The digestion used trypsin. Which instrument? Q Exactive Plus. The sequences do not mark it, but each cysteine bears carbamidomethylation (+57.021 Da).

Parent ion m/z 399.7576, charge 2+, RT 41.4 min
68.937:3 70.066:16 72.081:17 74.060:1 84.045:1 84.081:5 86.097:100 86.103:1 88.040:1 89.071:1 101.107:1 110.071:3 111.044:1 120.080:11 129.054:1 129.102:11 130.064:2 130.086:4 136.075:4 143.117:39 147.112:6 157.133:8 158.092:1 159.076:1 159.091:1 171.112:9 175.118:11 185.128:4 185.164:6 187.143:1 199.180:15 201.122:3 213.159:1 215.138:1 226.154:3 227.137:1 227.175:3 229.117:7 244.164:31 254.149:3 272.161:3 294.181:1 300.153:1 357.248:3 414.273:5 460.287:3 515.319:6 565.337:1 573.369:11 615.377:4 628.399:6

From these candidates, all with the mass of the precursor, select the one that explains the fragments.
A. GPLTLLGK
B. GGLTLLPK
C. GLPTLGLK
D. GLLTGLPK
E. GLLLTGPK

The answer is D. Matching b and y ions: 1 for A, 3 for B, 3 for C, 7 for D and 5 for E.

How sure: 99%
Interpreted peaks: 70.066 (immonium P) | 74.060 (immonium T) | 84.081 (immonium K-NH3) | 86.097 (immonium L/I) | 101.107 (immonium K) | 129.102 (y1-H2O) | 130.086 (y1-NH3) | 143.117 (a2) | 147.112 (y1) | 159.076 (int(TG)) | 171.112 (b2) | 187.143 (int(LT-CO)) | 199.180 (int(LL-CO)) | 215.138 (int(LT)) | 226.154 (y2-H2O) | 227.137 (y2-NH3) | 227.175 (int(LL)) | 244.164 (y2) | 254.149 (int(LTG-H2O)) | 272.161 (int(LTG)) | 357.248 (y3) | 414.273 (y4) | 515.319 (y5) | 628.399 (y6)